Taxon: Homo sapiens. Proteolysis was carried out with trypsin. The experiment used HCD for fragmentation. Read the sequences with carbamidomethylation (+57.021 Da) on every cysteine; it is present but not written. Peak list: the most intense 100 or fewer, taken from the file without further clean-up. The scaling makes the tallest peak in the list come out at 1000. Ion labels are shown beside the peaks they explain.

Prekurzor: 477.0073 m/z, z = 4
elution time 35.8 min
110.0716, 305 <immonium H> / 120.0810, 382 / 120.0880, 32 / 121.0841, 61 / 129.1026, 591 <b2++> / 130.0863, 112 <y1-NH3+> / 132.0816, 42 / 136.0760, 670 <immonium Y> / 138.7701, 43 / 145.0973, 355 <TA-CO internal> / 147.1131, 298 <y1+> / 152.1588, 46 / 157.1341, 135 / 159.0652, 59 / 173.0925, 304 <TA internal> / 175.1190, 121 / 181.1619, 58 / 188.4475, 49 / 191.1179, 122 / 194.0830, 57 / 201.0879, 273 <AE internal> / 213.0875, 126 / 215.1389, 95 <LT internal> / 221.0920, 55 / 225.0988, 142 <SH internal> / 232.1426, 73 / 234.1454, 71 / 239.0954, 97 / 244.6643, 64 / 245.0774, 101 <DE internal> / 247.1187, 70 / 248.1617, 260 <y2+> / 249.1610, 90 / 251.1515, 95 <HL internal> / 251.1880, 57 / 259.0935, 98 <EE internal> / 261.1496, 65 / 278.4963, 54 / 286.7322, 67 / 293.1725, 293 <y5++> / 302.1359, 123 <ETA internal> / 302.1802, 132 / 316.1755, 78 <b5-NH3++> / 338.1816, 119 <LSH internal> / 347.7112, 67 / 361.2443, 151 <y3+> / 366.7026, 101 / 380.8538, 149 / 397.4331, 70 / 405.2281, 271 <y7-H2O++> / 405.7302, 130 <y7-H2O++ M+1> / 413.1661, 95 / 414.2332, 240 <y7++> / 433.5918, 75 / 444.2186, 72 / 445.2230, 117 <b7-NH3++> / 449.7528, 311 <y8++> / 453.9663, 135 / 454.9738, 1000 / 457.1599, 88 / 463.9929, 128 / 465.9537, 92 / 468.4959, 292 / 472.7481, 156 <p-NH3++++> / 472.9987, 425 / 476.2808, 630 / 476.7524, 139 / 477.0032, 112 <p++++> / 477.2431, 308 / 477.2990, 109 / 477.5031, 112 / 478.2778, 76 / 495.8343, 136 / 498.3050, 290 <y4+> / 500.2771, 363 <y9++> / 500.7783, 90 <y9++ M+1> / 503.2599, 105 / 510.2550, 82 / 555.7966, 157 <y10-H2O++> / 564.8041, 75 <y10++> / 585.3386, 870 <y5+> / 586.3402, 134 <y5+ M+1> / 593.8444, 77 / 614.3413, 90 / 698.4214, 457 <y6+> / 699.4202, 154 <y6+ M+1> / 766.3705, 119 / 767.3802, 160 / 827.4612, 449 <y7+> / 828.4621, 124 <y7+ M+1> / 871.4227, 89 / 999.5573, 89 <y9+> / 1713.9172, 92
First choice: KKIYDEETAELSHLTK (firm)
Modifications: none
Chemical formula: C84H137N21O29
Calculated monoisotopic mass: 1903.9891 Da
Matched intensity: 55%
Backbone bonds with an ion: 11 of 15
Protein: LON peptidase N-terminal domain and RING finger protein 1 (LONRF1, Q17RB8)
Species: Homo sapiens
Neutral mass: 1904.000 Da